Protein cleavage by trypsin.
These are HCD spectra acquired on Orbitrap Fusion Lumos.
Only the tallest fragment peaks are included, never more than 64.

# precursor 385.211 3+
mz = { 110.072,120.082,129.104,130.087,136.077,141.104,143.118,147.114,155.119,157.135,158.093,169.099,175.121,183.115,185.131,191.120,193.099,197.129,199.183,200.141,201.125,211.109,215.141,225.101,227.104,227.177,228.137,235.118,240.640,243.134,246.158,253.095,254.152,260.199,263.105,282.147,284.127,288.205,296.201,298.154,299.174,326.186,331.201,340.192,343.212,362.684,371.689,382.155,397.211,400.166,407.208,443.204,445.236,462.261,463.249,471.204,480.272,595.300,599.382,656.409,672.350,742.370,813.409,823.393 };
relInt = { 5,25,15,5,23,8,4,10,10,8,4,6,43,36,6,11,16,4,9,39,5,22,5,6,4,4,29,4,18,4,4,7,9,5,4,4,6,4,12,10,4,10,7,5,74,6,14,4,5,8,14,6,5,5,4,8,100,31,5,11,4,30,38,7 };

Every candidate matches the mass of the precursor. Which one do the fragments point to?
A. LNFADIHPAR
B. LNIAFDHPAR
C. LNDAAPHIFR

LNIAFDHPAR, option B.

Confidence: high, 99%
Peak labels: immonium H 110.072; immonium F 120.082; internal-PA-28 141.104; internal-IA-28 157.135; y1-17 158.093; internal-PA 169.099; y1 175.121; internal-IA 185.131; a2 200.141; b2-17 211.109; internal-DH-28 225.101; b2 228.137; y4^2+ 240.640; y2 246.158; internal-DH 253.095; internal-FD 263.105; y5^2+ 298.154; internal-NIA 299.174; y3-17 326.186; y3 343.212; y6-18^2+ 362.684; y6^2+ 371.689; b7-18^2+ 397.211; internal-FDH 400.166; y7^2+ 407.208; y4-18 462.261; y4-17 463.249; internal-AFDH 471.204; y4 480.272; y5 595.300; y6 742.370; y7 813.409